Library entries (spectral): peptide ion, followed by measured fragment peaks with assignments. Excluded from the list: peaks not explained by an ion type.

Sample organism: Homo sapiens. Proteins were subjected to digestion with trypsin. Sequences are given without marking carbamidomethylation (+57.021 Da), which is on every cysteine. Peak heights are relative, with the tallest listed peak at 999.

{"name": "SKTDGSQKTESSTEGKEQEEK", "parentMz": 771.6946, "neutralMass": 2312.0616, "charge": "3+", "Mz": [198.1243,199.1082,216.1344,231.0983,258.1451,276.1553,317.1827,405.1998,424.2089,432.2085,531.7653,533.2571,539.2510,566.2668,617.2886,626.2916,644.2971,662.2998,669.3092,686.3069,699.9868,704.3251,741.3383,742.6802,766.0246,805.3807,805.8835,832.4111,847.4136,860.8867,912.9180,932.4351,932.9323,941.4371,976.4486,989.9406,990.4384,998.9523,1010.9581,1019.4670,1040.4742,1040.9663,1049.4761,1062.5111,1075.4745,1077.5077,1083.9852,1164.5426,1251.5685,1380.6150,1481.6487], "I": [211,90,996,51,219,287,166,52,62,325,57,155,47,54,51,107,50,198,56,50,158,83,53,100,531,56,64,73,507,48,108,46,60,386,253,53,71,281,63,185,180,256,999,69,59,189,133,143,221,98,95], "ann": ["b2-H2O","b2-NH3","b2","int TE","y2-H2O","y2","b3","y3","y7++","b4","b10++","y4","y9++","b11-H2O++","y11-H2O++","y11++","y5-H2O","y5","b13++","b7-H2O","y19+++","b7","y13++","y20+++","precursor-NH3+++","y14++","y14++ M+1","b8","y7","y15-NH3++","y16++","y17-H2O++","y17-NH3++","y17++","y8","y18-H2O++","y18-NH3++","y18++","b19-NH3++","b19++","y19-H2O++","y19-NH3++","y19++","b10","b20-NH3++","y9","b20++","y10","y11","y12","y13"]}
How sure: 99%

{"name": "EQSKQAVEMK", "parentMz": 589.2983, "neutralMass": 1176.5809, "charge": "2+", "Mz": [84.0450,84.0815,101.0715,102.0554,104.0534,129.1024,130.0867,143.1179,147.1128,171.1130,216.1345,240.0978,241.0810,258.1080,260.1419,278.1532,327.1302,389.1847,407.1953,455.2266,460.7456,506.2628,515.7742,524.7785,577.3014,580.2924,583.2828,654.3152,688.3385,705.3596,753.3832,833.4522,900.4435,920.4850], "I": [251,477,57,309,276,999,284,87,565,248,230,336,113,161,125,725,67,193,161,59,100,111,131,55,249,938,88,108,134,218,105,141,64,416], "ann": ["imm(E-H2O)","imm(K-NH3)","imm(Q)","a1","imm(M)","y1-H2O","y1-NH3","int AV-CO","y1","int AV","int SK","b2-H2O","b2-NH3","b2","y2-H2O","y2","b3-H2O","y3-H2O","y3","b4-H2O","y8++","y4","y9-H2O++","y9++","y5","precursor-H2O++","b5-H2O","b6-H2O","y6-NH3","y6","b7-H2O","y7","b8","y8"]}
How sure: 99%

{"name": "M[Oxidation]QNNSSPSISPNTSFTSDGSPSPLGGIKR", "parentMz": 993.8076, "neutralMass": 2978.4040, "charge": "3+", "Mz": [212.1012,229.0922,259.0739,276.1005,303.2138,370.7410,385.2057,390.1436,462.7815,487.1587,504.1884,530.3416,534.8083,574.1983,591.2151,660.2419,661.2302,678.2498,740.4804,924.5604,950.9761,958.4009,959.4951,1003.0063,1059.5428,1062.4509,1068.6162,1103.0564,1143.0664,1151.5942,1183.6284,1186.6007,1195.1023,1238.6062,1239.1091,1270.6537,1295.6261,1344.1272,1352.6392,1371.7224,1518.7800,1605.7971,1608.7090,1917.9418,2004.9641], "I": [215,69,151,556,71,110,77,238,112,91,290,114,82,73,209,162,111,104,218,533,73,80,407,486,104,82,589,104,121,999,147,107,248,141,267,201,152,70,139,276,112,132,80,173,108], "ann": ["b2-CH4SO","int NN","b2-NH3","b2","y2","y7++","int SPSI","b3","y9++","b4-NH3","b4","y5","y11++","b5-NH3","b5","b6-H2O","b6-NH3","b6","y7","y9","y19-NH3++","b9-NH3","y19++","y20++","y21++","b10","y11","y22++","y23-NH3++","y23++","y12","y24-NH3++","y24++","y25++","y25++ M+1","y13","y26++","y27-NH3++","y27++","y14","y15","y16","b15","y19","y20"]}
How sure: 99%

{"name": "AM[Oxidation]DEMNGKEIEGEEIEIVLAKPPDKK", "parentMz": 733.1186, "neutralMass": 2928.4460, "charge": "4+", "Mz": [213.1600,215.1387,219.0797,243.1338,245.0766,257.1978,263.0695,270.1079,275.2077,310.1398,316.1149,334.1053,372.1761,438.2344,448.7797,463.1483,511.7001,566.3296,584.3401,619.3787,675.9215,712.4362,783.4727,790.3146,833.4781,866.1193,896.5573,897.9979,904.4710,911.3779,954.5341,995.6249,1019.0513,1022.3879,1108.7075,1135.4745,1237.7563,1264.5043], "I": [54,96,280,152,98,67,59,68,493,133,108,134,68,242,73,89,77,135,999,98,80,279,381,120,220,50,452,174,251,91,84,319,60,167,144,82,139,54], "ann": ["int IV","int EI-CO","b2","int EI","int DE","y2-H2O","int M[Oxidation]D","b3-CH4SO","y2","int PPD","int EGE","b3","int EIE","int KPPD","y8++","b4","b9++","y5-H2O","y5","y11++","y12++","y6","y7","b14++","y15++","y23+++","y8","y16++","y24+++","b16++","y17++","y9","y18++","b9","y10","b10","y11","b11"]}
How sure: 99%